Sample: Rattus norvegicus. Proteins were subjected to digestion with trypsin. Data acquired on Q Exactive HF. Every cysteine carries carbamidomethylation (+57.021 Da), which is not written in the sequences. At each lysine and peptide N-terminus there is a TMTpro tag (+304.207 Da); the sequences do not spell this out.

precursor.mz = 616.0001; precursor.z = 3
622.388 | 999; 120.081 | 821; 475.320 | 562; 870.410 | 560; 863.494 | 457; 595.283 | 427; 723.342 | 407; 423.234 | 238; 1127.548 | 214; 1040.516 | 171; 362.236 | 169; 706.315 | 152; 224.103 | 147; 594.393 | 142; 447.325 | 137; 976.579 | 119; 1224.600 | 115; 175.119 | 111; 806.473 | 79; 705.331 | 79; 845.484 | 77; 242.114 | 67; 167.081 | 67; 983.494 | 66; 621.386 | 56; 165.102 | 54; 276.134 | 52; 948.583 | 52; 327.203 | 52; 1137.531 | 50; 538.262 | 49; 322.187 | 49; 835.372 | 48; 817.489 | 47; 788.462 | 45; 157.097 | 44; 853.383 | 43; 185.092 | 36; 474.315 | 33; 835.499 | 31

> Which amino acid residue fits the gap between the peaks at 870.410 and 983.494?
That is a gap of 113.084, so it matches leucine or isoleucine (L/I) (residue mass 113.084).

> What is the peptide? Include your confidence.
1) GIFPSGLFQGDTFR (prob. 99%)

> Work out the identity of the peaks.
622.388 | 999 [b3]; 120.081 | 821 [immonium F]; 475.320 | 562 [b2]; 870.410 | 560 [y7]; 863.494 | 457 [b6]; 595.283 | 427 [y5]; 723.342 | 407 [y6]; 423.234 | 238 [y3]; 1127.548 | 214 [y10]; 1040.516 | 171 [y9]; 362.236 | 169 [b1]; 706.315 | 152 [y6-NH3]; 224.103 | 147 [int PSG-H2O]; 594.393 | 142 [a3]; 447.325 | 137 [a2]; 976.579 | 119 [b7]; 1224.600 | 115 [y11]; 175.119 | 111 [y1]; 806.473 | 79 [b5]; 705.331 | 79 [y6-H2O]; 845.484 | 77 [b6-H2O]; 242.114 | 67 [int PSG]; 167.081 | 67 [int PS-H2O]; 983.494 | 66 [y8]; 621.386 | 56 [?]; 165.102 | 54 [?]; 276.134 | 52 [int FQ]; 948.583 | 52 [a7]; 327.203 | 52 [?]; 1137.531 | 50 [?]; 538.262 | 49 [y4]; 322.187 | 49 [y2]; 835.372 | 48 [?]; 817.489 | 47 [?]; 788.462 | 45 [b5-H2O]; 157.097 | 44 [int PS-CO]; 853.383 | 43 [y7-NH3]; 185.092 | 36 [int PS]; 474.315 | 33 [?]; 835.499 | 31 [a6]

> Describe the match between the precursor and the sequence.
The theoretical value, m/z 615.9988, yields a relative error of +2.1 ppm.